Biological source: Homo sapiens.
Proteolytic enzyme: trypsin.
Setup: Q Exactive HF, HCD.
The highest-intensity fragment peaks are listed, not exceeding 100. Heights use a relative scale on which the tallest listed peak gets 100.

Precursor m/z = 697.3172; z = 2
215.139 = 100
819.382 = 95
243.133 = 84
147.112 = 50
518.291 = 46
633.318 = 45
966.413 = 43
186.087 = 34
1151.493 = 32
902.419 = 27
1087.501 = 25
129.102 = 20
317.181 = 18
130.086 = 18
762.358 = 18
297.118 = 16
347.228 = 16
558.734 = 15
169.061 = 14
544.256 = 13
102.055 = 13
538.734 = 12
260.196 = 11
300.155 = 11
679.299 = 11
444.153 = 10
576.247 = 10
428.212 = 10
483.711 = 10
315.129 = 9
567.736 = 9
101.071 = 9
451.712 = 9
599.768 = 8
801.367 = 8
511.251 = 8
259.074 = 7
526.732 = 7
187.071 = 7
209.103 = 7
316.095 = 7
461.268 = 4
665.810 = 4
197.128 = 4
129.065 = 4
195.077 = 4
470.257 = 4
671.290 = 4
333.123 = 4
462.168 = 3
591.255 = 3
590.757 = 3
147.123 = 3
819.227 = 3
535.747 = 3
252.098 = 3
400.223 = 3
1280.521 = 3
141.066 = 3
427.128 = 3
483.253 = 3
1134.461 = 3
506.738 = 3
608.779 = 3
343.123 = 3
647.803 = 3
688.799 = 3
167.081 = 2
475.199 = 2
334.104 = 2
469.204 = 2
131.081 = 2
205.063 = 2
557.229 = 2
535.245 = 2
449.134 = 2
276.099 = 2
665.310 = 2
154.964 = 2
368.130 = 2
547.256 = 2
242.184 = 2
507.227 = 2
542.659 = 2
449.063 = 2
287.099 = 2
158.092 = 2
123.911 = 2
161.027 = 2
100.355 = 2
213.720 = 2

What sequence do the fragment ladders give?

In neutral form, the 2+ precursor at m/z 697.3172 has a mass of 1392.620 Da.

For the y series, read from the C-terminus and start from water plus a proton (19.018):
y1 147.112: +128.094 = K
y2 260.196: +113.084 = L/I
y3 347.228: +87.032 = S
y4 461.268: +114.040 = N
y5 518.291: +57.023 = G
y6 633.318: +115.027 = D
y7 762.358: +129.040 = E
y8 819.382: +57.024 = G
y9 966.413: +147.031 = M(+15.99)
y11 1151.493: +185.080 = a gap that fits A + N, or G + Q (order open)
y12 1280.521: +129.028 = E
From the final y ion to the whole peptide (MH+): 113.11 = L/I

From the N-terminus, the b series, with one proton (1.007) as its origin:
b2 243.133: +242.126 = a gap that fits E + L/I, or K + N (order open)
b3 300.155: +57.022 = G
b4 428.212: +128.057 = Q

The peptide comes out as LEGQM(+15.99)GEDGNSIK, calculated mass 1392.619 Da. Telling L from I takes more than these masses.

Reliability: firm
Ions assigned: 147.112 [y1], 260.196 [y2], 347.228 [y3], 461.268 [y4], 518.291 [y5], 633.318 [y6], 762.358 [y7], 819.382 [y8], 966.413 [y9], 483.711 [y9^2], 1151.493 [y11], 576.247 [y11^2], 1280.521 [y12], 243.133 [b2], 300.155 [b3], 428.212 [b4], 129.102 [y1-H2O], 130.086 [y1-NH3], 242.184 [y2-H2O], 801.367 [y8-H2O], 902.419 [y9-CH4SO], 451.712 [y9-CH4SO^2], 475.199 [y9-NH3^2], 538.734 [y10-H2O^2], 1087.501 [y11-CH4SO], 1134.461 [y11-NH3], 544.256 [y11-CH4SO^2], 567.736 [y11-NH3^2], 511.251 [b5-CH4SO], 557.229 [b5-H2O], 215.139 [a2], 665.310 [prec-CH4SO^2], 688.799 [prec-NH3^2], 158.092 [GQ-CO internal], 169.061 [EG-H2O internal], 186.087 [GQ internal], 187.071 [EG internal], 205.063 [M(+15.99)G internal], 276.099 [QM(+15.99) internal], 287.099 [DGN internal], 297.118 [EGQ-H2O internal], 315.129 [EGQ internal], 316.095 [M(+15.99)GE-H2O internal], 333.123 [GQM(+15.99) internal], 334.104 [M(+15.99)GE internal], 449.134 [M(+15.99)GED internal], 101.071 [Q immonium], 102.055 [E immonium]